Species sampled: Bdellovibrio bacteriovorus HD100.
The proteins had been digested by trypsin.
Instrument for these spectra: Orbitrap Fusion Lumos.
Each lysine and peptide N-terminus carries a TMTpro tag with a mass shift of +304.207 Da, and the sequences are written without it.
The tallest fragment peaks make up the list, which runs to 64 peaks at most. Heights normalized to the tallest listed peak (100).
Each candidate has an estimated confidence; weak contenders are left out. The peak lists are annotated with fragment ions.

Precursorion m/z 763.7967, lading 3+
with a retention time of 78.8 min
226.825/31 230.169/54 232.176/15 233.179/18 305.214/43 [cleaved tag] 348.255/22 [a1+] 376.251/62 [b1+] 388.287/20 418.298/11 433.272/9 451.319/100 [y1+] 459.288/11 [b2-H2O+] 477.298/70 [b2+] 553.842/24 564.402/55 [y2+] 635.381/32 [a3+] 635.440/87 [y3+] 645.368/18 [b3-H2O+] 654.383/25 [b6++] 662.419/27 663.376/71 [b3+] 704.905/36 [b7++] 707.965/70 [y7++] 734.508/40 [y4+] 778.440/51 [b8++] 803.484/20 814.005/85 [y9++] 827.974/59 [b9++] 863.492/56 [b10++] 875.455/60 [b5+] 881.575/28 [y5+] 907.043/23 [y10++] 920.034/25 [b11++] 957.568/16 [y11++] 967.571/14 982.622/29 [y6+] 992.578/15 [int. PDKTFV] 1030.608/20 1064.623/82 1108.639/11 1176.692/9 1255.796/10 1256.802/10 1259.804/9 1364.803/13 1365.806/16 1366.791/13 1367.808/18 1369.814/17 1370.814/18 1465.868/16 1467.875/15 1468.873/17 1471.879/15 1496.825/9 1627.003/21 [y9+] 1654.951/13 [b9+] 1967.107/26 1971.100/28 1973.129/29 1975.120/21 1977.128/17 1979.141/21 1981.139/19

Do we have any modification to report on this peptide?
None.

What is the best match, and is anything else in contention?
1) ATWPDKTFVALK	confident

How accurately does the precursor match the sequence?
Calc. m/z 763.7978, error -1.4 ppm.

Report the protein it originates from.
Similar to cell wall-associated protein wapA (Bd0109, Q6MRH5), residues 280 to 291.

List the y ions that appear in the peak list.
y1, y2, y3, y4, y5, y6, y7, y9, y10 and y11.